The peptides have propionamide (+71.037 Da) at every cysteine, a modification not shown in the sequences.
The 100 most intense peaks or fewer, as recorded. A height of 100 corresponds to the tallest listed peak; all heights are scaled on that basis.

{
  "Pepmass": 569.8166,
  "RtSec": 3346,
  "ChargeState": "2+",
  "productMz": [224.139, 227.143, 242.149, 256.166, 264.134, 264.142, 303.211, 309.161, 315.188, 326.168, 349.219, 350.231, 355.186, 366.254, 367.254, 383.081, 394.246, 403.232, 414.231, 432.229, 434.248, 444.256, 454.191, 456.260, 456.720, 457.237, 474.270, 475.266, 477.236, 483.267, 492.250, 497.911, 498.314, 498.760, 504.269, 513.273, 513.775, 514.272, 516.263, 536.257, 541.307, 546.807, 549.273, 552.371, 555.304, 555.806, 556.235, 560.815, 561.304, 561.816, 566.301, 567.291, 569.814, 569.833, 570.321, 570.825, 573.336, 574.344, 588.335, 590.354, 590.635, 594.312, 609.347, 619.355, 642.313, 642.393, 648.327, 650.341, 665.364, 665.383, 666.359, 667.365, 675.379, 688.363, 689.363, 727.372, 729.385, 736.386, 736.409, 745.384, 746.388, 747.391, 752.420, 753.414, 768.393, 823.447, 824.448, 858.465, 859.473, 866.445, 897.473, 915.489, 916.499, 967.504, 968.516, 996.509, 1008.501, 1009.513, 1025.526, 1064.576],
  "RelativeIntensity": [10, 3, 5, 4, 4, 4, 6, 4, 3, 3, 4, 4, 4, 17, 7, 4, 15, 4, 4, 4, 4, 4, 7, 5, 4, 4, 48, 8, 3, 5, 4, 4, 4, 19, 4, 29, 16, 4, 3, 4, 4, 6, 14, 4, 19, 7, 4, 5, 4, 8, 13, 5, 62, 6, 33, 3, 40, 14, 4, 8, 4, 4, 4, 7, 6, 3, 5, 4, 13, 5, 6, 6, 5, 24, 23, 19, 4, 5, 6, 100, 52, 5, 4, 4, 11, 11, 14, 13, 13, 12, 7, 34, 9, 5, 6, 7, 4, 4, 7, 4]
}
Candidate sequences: unassigned

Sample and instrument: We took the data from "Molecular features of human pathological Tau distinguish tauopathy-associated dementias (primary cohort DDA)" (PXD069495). Species of origin: Homo sapiens. Conditions of this sample: material: cerebral cortex; clinical group: Alzheimer disease; extract: sarkosyl-insoluble fraction. Digestion was done with trypsin. Note that the instrument was timsTOF Pro.